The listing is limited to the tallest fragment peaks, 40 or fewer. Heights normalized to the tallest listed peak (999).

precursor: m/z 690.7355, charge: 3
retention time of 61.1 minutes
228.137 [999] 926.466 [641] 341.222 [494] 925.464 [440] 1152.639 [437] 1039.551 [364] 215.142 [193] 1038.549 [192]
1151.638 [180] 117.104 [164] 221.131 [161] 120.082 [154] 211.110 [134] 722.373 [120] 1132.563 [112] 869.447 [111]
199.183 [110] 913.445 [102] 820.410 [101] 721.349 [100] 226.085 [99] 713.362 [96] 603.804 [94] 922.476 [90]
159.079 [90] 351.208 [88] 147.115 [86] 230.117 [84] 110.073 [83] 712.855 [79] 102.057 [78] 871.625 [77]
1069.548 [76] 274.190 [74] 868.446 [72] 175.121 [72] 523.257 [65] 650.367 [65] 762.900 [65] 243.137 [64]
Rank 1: ELSADLIDDQVVISAIIKK, probability 0.60; alternatively none of these, probability 0.40
Precursor neutral mass: 2069.185 Da
Interpreted peaks:
  147.115 y1
  243.137 b2
  102.057 a1
  215.142 a2

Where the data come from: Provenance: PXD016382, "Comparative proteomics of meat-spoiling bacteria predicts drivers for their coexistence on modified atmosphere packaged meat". Sample details: material: bacterial cells; medium: meat simulation medium; time: exponential growth phase. Digestion enzyme: trypsin. MS2 spectra: HCD, acquired on Q Exactive HF-X.